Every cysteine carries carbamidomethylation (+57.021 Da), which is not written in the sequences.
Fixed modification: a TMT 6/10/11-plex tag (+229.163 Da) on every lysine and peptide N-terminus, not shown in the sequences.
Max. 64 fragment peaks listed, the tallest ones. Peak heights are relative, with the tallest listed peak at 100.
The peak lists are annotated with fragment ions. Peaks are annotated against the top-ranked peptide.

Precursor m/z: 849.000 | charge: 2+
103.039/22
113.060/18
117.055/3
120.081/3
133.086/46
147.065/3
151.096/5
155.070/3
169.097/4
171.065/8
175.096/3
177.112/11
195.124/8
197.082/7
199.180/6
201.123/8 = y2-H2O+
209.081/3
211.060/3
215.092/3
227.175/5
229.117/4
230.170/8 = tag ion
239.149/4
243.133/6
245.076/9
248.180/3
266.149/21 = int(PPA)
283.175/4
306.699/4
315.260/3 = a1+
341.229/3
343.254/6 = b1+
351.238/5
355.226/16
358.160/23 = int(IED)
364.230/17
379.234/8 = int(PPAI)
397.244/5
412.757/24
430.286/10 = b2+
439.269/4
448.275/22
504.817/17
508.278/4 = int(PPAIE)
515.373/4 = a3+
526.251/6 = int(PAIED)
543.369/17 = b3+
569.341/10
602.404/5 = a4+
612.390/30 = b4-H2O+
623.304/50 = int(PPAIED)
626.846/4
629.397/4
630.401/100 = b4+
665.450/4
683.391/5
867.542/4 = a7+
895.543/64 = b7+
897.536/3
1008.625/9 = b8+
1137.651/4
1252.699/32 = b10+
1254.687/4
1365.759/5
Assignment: LSLSPPAIEDLLLS
Estimated probability: 0.99
Alternative assignments: none
Modifications: only the fixed ones
Formula: C75[13C]4H134N15[15N]O24
Theoretical neutral mass: 1695.9861 Da
Explained intensity: 54%
Backbone bonds with an ion: 7 of 13
Measured neutral mass: 1695.985 Da
Termini: one end was not made by the enzyme
Order taken from the database: P5-A7, E9-D10, L11-S14

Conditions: Organism of origin: Equus caballus. Experimental condition: material: saliva; mixed conditions: acute abdominal disease and healthy horses with pooled internal standard. Digestion protease: trypsin. Measurements were performed with Q Exactive Plus as the instrument.